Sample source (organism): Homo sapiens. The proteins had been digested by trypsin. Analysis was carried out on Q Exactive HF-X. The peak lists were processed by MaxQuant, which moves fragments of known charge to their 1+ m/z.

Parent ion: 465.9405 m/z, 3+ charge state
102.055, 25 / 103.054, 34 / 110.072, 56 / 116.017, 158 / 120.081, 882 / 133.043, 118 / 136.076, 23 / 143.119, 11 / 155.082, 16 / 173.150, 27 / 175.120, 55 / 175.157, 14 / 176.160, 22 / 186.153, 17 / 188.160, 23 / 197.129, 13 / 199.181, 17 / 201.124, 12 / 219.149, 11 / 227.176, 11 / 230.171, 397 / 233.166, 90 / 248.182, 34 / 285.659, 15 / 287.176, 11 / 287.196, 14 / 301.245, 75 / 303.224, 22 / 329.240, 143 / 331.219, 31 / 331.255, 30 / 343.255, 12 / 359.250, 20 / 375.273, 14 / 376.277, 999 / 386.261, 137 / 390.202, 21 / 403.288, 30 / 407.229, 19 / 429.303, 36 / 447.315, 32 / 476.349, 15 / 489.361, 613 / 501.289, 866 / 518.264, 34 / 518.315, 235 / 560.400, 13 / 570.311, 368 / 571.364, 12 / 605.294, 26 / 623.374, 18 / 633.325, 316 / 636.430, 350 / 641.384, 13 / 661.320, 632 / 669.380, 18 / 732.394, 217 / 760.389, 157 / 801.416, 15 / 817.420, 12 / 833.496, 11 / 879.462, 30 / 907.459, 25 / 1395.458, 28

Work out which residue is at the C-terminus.
It is lysine (K).

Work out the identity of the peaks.
376.28 is y1+ +K(+229.16), 489.36 is y2+ +I, 636.43 is y3+ +F, 329.24 is b1+ +(+229.16)-V, 386.26 is b2+ +G, 501.29 is b3+ +D, 661.32 is b4+ +C(+57.02), 760.39 is b5+ +V, 907.46 is b6+ +F, 359.25 is y1-NH3+, 301.25 is a1+, 633.33 is a4+, 732.39 is a5+, 879.46 is a6+, 120.08 is F immonium, 133.04 is C(cam) immonium, 230.17 is cleaved tag

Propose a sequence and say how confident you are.
(+229.16)-VGDC(+57.02)VFIK(+229.16) (prob. 0.99)

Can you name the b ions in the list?
b1, b2, b3, b4, b5 and b6.

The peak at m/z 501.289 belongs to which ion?
That peak, m/z 501.289, is b3+: the first 3 residues (VGD), charge 1+.